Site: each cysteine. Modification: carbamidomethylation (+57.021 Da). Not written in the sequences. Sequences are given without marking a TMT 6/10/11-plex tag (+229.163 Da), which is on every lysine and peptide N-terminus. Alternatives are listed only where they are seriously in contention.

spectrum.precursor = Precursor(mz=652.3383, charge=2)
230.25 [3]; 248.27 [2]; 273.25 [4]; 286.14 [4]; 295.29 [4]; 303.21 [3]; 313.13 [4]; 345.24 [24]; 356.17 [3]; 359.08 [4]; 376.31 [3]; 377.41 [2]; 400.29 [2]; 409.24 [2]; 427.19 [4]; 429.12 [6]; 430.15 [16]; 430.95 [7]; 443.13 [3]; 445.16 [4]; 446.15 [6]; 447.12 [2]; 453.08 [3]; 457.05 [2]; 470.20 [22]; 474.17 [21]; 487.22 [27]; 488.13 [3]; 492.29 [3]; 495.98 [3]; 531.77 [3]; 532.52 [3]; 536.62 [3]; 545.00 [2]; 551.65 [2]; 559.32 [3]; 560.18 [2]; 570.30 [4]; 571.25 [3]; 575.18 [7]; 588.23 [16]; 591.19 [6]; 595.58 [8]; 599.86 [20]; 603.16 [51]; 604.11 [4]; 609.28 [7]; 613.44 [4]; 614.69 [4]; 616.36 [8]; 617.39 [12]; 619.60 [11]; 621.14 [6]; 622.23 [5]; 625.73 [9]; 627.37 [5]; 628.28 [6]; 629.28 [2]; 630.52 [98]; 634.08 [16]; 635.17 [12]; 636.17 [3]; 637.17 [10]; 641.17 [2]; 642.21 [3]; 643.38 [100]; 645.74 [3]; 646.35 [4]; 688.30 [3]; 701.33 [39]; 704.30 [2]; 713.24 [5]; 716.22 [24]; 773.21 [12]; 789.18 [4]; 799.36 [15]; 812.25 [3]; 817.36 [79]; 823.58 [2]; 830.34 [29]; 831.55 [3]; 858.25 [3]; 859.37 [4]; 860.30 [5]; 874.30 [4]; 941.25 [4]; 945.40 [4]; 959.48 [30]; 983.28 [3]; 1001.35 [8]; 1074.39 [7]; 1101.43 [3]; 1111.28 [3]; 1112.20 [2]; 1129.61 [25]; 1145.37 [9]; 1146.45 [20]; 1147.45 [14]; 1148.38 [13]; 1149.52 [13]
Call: DEELTPSQR
Est. probability: 0.99
Competing matches: none
Chemical formula: C51[13C]4H91N14[15N]O21
Backbone bonds with an ion: 7 of 8
Organism: Mus musculus
Measured neutral mass: 1302.662 Da
Peaks accounted for:
mz,ion
303.21,y2
345.24,b1
446.15,a2
470.20,y4-NH3
474.17,b2
487.22,y4
488.13,y4+i
570.30,y5-H2O
575.18,a3
588.23,y5
603.16,b3
604.11,b3+i
643.38,parent-H2O^2
701.33,y6
716.22,b4
799.36,b5-H2O
817.36,b5
830.34,y7
959.48,y8
1001.35,b7
1129.61,b8

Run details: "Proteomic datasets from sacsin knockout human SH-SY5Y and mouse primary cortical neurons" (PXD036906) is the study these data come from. The sample analysed here came from Mus musculus. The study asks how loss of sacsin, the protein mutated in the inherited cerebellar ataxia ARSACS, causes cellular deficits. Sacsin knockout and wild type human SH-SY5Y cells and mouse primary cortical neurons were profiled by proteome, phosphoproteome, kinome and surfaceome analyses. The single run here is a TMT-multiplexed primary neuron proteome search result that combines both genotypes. The proteins were cleaved with trypsin. The method of fragmentation was CID. Fragment masses are of low resolution, good to about 0.5 m/z.